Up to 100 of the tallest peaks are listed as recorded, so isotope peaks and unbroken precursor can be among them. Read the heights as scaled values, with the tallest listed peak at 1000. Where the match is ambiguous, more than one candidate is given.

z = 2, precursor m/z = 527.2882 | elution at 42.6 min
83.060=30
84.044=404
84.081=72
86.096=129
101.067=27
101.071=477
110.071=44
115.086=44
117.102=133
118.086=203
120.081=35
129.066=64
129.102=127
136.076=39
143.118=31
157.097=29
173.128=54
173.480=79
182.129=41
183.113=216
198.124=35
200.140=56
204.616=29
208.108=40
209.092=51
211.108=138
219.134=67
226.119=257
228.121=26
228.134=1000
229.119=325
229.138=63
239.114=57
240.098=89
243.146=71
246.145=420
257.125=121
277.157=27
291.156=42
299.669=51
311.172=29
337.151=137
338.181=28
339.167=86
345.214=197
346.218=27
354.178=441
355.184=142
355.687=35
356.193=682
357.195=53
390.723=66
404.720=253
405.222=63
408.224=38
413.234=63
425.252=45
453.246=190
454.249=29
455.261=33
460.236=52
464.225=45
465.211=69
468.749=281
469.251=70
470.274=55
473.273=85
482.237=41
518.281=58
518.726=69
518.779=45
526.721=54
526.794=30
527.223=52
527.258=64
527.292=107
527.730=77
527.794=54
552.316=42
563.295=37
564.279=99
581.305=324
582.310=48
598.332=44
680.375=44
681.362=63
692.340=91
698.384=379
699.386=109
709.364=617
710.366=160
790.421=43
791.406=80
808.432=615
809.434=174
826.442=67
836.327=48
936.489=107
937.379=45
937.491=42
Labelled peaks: 84.044 imm(Q-17), 101.071 a1, 118.086 y1, 198.124 a2, 208.108 b2-18, 209.092 b2-17, 226.119 b2, 228.134 y2-18, 229.119 y2-17, 229.138 y2-18 13C, 246.145 y2, 257.125 int. QQ, 337.151 b3-17, 345.214 y3, 346.218 y3 13C, 354.178 b3, 355.184 b3 13C, 356.193 int. QQV, 357.195 int. QQV 13C, 453.246 int. PQQV, 454.249 int. PQQV 13C, 455.261 y4-18, 464.225 b4-18, 465.211 b4-17, 473.273 y4, 482.237 b4, 518.281 parent-18^2, 518.779 parent-18^2 13C, 527.292 parent^2, 527.794 parent^2 13C, 563.295 b5-18, 564.279 b5-17, 581.305 b5, 582.310 b5 13C, 680.375 int. PQQVQV, 692.340 b6-17, 709.364 b6, 710.366 b6 13C, 790.421 b7-18, 791.406 b7-17, 808.432 b7, 809.434 b7 13C, 936.489 b8, 937.491 b8 13C
Assignment: QPQQVQVQV
Reliability: 0.90
PTMs: none | Elemental formula: C45H76N14O15 | Intensity explained: 67% | Neutral mass: 1052.562 Da

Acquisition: In terms of species, the sample is from Homo sapiens. Experimental condition: run type: fraction series; strain: SK-N-MC expressing HLA-A*02:01; material: cells; health: Ewing sarcoma; treatment: interferon gamma; dose: 100 IU/mL; time: 24 h; extract: HLA class I peptides (bb7.2 immunoprecipitation); fraction: 1. A protease was not used on the sample before the peptides were measured. Data were collected with HCD fragmentation on Orbitrap Fusion.